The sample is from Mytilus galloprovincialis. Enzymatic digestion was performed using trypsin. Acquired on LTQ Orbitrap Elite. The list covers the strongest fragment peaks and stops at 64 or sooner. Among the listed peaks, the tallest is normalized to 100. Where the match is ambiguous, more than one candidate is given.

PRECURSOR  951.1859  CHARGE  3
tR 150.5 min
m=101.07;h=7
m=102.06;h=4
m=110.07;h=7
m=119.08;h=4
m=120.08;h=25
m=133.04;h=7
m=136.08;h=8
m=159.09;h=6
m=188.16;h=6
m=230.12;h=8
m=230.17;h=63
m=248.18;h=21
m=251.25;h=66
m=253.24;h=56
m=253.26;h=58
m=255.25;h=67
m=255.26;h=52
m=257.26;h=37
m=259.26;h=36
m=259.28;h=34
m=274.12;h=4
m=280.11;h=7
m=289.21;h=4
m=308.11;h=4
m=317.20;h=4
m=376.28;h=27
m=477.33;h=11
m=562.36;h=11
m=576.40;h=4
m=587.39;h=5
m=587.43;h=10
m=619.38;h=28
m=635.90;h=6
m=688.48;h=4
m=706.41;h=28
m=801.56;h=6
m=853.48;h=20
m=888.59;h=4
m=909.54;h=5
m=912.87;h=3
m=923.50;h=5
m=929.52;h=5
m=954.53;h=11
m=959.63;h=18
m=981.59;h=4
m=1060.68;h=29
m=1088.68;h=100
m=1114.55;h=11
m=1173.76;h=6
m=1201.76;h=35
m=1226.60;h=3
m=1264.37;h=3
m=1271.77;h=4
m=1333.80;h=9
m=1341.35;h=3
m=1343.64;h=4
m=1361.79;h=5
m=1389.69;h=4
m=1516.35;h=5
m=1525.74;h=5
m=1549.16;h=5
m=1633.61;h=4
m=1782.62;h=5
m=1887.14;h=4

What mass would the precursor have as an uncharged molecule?
Using (m/z − 1.00728) × 3, the mass is 2850.536 Da.

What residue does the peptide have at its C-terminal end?
Lysine [K].

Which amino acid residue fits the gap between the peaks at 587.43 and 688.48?
Measured gap 101.05 versus residue mass 101.05: a match to threonine (T).

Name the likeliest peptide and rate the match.
1) (tmt)-K(tmt)TLSAEIC(cam)FTQC(cam)TFSGWK(tmt): probable, 90%

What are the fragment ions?
immonium Q = 101.07, immonium E = 102.06, immonium F = 120.08, immonium C(cam) = 133.04, immonium W = 159.09, tag ion = 230.17, y1 = 376.28, y2 = 562.36, b1 = 587.43, y3 = 619.38, b2 = 688.48, y4 = 706.41, b3 = 801.56, y5 = 853.48, b4 = 888.59, y6 = 954.53, b5 = 959.63, a6 = 1060.68, b6 = 1088.68, y7 = 1114.55, a7 = 1173.76, b7 = 1201.76, a8 = 1333.80, b8 = 1361.79

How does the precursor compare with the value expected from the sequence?
The m/z calculates to 951.1745, so the error is +12.0 ppm.

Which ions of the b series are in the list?
b1, b2, b3, b4, b5, b6, b7 and b8.

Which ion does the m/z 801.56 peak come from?
What appears at m/z 801.56 is b3, namely the first 3 residues (KTL), charge 1+.